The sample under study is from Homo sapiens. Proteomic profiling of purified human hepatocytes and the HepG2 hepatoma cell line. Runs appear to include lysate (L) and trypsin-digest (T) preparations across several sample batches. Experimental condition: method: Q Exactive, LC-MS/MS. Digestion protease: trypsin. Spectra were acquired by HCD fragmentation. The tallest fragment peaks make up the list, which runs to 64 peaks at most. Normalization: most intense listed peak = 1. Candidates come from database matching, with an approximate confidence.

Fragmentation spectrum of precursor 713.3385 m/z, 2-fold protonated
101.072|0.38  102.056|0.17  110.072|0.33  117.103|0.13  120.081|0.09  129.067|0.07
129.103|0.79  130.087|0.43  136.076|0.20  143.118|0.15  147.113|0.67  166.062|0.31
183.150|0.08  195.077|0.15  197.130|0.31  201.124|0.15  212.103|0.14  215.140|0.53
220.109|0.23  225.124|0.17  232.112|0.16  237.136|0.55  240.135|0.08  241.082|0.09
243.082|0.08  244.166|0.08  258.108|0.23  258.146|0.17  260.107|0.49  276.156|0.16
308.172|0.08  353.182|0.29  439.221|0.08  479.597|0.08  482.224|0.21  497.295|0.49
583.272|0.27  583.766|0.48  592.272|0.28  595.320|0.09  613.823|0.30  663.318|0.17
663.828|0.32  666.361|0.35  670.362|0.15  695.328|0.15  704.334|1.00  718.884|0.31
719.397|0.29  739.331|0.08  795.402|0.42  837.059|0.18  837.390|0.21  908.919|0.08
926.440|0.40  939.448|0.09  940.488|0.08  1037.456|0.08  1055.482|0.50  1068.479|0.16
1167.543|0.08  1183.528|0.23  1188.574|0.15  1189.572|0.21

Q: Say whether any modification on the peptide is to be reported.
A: No modifications to list.

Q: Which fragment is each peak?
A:
147.113: y1 +K
276.156: y2 +E
439.221: y3 +Y
595.320: y4 +R
666.361: y5 +A
795.402: y6 +E
926.440: y7 +M
1055.482: y8 +E
1183.528: y9 +Q
592.272: y9^2+
129.103: y1-H2O
130.087: y1-NH3
258.146: y2-H2O
583.272: y9-H2O^2+
583.766: y9-NH3^2+
225.124: b2-H2O
353.182: b3-H2O
482.224: b4-H2O
102.056: a1
215.140: a2
704.334: precursor-H2O^2+
258.108: int QE
101.072: Q immonium
136.076: Y immonium

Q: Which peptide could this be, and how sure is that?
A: ELQEMEARYEK, 99%

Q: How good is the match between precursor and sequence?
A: The calculated value is m/z 713.3376, and the resulting error is +1.3 ppm.

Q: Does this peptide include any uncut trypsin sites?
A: Missed after R8; count 1.

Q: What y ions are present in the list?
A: y1, y2, y3, y4, y5, y6, y7, y8 and y9.